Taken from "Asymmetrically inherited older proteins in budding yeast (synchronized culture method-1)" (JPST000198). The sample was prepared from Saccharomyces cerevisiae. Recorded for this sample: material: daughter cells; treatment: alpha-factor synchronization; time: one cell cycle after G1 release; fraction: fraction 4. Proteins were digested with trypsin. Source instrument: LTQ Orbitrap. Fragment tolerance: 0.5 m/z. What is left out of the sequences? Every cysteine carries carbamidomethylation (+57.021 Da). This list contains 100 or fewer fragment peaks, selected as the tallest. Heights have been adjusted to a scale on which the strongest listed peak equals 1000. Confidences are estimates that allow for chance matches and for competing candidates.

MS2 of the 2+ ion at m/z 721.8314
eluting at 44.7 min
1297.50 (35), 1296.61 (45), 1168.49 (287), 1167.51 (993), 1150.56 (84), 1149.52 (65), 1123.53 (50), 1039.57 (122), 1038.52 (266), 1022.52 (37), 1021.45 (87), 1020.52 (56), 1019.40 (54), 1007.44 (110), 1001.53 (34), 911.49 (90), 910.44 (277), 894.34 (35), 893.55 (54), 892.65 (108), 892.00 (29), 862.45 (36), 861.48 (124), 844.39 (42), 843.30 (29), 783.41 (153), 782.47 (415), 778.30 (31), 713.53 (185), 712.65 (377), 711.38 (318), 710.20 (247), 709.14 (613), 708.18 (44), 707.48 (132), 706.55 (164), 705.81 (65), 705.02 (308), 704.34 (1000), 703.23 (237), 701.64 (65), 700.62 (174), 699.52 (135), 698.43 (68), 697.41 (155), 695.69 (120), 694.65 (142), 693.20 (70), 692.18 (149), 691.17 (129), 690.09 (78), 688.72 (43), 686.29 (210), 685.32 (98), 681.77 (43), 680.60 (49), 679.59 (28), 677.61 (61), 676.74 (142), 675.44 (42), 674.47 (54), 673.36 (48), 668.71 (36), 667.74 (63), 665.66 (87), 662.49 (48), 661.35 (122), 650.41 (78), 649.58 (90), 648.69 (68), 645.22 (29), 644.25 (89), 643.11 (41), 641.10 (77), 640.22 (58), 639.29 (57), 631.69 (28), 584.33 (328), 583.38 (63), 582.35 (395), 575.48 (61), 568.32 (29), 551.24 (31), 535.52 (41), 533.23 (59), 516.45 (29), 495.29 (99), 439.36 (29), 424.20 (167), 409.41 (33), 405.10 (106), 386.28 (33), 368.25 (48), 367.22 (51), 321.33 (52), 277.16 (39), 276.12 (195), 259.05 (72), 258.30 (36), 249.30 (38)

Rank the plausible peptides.
#1 FQEQQAESAGGYK | almost certain

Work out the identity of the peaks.
b2-NH3 259.05
b2 276.12
y3 367.22
b3 405.10
y4 424.20
y5 495.29
b4 533.23
y6 582.35
y6 iso1 583.38
y11^2 584.33
b5-NH3 644.25
b5-NH3 iso1 645.22
b5 661.35
b5 iso1 662.49
a6 704.34
y7 711.38
p-H2O^2 712.65
y8 782.47
y8 iso1 783.41
b7-H2O 843.30
b7-NH3 844.39
b7 861.48
b7 iso1 862.45
y9 910.44
y9 iso1 911.49
b9-H2O 1001.53
b9 1019.40
y10-H2O 1020.52
y10-NH3 1021.45
y10-NH3 iso1 1022.52
y10 1038.52
y10 iso1 1039.57
y11-H2O 1149.52
y11-NH3 1150.56
y11 1167.51
y11 iso1 1168.49
b12 1296.61
b12 iso1 1297.50

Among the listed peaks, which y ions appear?
y3, y4, y5, y6, y7, y8, y9, y10 and y11.

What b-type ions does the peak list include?
b2, b3, b4, b5, b7, b9 and b12.